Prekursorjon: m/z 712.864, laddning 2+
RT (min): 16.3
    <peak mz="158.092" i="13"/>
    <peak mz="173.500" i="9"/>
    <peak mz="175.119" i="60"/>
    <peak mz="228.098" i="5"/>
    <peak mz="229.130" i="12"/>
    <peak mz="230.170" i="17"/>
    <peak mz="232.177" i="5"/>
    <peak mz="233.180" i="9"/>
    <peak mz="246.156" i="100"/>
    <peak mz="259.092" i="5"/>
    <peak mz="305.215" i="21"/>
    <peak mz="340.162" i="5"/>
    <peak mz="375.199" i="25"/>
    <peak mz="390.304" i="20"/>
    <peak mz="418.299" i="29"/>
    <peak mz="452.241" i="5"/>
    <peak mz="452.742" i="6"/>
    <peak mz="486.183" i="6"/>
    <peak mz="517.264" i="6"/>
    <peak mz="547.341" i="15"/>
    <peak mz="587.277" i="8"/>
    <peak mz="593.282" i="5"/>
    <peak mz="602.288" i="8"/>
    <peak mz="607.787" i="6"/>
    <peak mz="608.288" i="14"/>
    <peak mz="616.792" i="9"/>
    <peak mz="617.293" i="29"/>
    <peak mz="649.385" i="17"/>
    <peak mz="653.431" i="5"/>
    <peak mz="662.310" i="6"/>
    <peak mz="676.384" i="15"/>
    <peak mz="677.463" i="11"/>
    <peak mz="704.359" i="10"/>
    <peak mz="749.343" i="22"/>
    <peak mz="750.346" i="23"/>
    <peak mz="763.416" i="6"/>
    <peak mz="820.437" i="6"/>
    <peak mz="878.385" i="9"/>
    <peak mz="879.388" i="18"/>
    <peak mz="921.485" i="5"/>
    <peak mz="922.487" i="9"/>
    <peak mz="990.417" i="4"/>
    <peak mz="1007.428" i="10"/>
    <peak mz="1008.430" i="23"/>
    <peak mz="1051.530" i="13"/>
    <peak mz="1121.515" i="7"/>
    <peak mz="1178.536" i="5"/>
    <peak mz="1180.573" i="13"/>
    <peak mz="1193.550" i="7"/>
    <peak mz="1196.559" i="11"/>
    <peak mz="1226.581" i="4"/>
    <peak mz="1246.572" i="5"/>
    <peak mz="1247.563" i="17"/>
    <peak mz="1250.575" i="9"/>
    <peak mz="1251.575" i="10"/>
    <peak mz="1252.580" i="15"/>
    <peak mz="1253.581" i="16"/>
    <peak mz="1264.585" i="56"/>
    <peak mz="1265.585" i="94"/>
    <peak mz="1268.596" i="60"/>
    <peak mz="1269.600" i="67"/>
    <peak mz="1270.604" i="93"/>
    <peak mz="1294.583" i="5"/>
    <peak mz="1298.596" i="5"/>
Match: (tmtpro)-IEESGTEEAR (near certain, 99%)
Modifications: a TMTpro tag on the N-terminus; Chemical formula: C52[13C]7H98N14[15N]2O24; Theoretical neutral mass: 1423.7115 Da; Cleavages seen: 9 of 9; Organism: Rattus norvegicus; Order taken from the database: none
Peaks accounted for:
- y2+, 246.156
- y1+, 175.119
- b1+, 418.299
- y3+, 375.199
- y7+, 749.343
- intact tag, 305.215
- a1+, 390.304
- b2+, 547.341
- b3+, 676.384
- y1-NH3+, 158.092
- y2-NH3+, 229.130
- y9+, 1007.428
- y8+, 878.385
- y5-H2O+, 587.277
- b5+, 820.437
- b4+, 763.416
- y6+, 662.310
- b6+, 921.485

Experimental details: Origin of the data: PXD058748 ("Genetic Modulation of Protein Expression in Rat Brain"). The biological source of the sample is Rattus norvegicus. Recorded for this sample: material: whole brain. The proteins underwent trypsin digestion. Fragmentation by HCD; spectra measured on Orbitrap Fusion.